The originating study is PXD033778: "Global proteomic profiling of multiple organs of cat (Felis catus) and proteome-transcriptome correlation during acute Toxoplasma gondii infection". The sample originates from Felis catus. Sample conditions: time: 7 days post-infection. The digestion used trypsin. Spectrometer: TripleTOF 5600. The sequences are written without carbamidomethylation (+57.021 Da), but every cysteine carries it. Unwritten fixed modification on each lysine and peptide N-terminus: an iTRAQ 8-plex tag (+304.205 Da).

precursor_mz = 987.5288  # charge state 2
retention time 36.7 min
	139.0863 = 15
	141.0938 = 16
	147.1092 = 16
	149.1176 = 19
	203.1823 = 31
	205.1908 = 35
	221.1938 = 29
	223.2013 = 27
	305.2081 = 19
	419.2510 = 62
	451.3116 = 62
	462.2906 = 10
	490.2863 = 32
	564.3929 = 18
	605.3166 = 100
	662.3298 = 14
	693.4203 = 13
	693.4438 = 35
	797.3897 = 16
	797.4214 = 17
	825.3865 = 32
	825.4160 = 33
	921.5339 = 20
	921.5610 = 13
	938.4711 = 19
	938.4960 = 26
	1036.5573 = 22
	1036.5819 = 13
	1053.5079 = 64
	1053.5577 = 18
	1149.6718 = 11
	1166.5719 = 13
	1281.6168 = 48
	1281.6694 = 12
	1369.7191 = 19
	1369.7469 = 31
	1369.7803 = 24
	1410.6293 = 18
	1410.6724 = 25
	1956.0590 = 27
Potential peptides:
#1 NADGYIDLDELK 99%
Mods: only the fixed ones
Elemental formula: C73[13C]14H140N20[15N]2O29
Error: -6.9 ppm
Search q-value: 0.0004
Organism: Felis catus
Measured neutral mass: 1973.043 Da
Residues whose order the peaks leave open: L8-D9
Interpreted peaks: [(419.2510, "b1"), (451.3116, "y1"), (462.2906, "a2"), (490.2863, "b2"), (564.3929, "y2"), (605.3166, "b3"), (662.3298, "b4"), (693.4438, "y3"), (825.4160, "b5"), (921.5610, "y5"), (938.4960, "b6"), (1036.5819, "y6"), (1053.5079, "b7"), (1149.6718, "y7"), (1281.6168, "b9"), (1369.7469, "y9"), (1410.6724, "b10")]